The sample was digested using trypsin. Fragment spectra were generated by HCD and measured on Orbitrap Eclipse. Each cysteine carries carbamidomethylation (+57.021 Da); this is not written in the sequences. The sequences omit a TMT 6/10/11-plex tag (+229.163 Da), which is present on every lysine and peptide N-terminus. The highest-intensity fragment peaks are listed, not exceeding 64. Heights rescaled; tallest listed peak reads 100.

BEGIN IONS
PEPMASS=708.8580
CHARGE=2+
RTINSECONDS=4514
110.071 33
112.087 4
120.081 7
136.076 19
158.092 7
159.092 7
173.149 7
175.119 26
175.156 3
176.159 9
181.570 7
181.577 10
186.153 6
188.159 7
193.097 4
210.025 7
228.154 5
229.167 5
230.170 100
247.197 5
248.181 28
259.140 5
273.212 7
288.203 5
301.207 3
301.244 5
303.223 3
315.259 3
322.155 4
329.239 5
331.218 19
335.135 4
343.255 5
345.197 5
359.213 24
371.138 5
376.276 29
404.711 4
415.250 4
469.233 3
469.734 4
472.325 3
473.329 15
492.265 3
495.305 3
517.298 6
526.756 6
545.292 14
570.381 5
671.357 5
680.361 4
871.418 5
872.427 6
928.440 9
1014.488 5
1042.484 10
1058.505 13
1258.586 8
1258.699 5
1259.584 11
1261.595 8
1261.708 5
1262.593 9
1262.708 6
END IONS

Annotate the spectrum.
| m/z | ion |
|---|---|
| 175.119 | y1 |
| 872.427 | y7 |
| 1058.505 | y8 |
| 359.213 | b1 |
| 545.292 | b2 |
| 871.418 | b4 |
| 928.440 | b5 |
| 1042.484 | b6 |
| 158.092 | y1-NH3 |
| 259.140 | y2-NH3 |
| 331.218 | a1 |
| 517.298 | a2 |
| 680.361 | a3 |
| 1014.488 | a6 |
| 335.135 | int YGN |
| 112.087 | imm R-NH3 |
| 136.076 | imm Y |
| 159.092 | imm W |
| 230.170 | whole tag |

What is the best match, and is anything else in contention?
EWYYGNVTR, near certain

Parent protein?
Cytoplasmic protein NCK2 (Nck2, O55033), residues 284 to 292.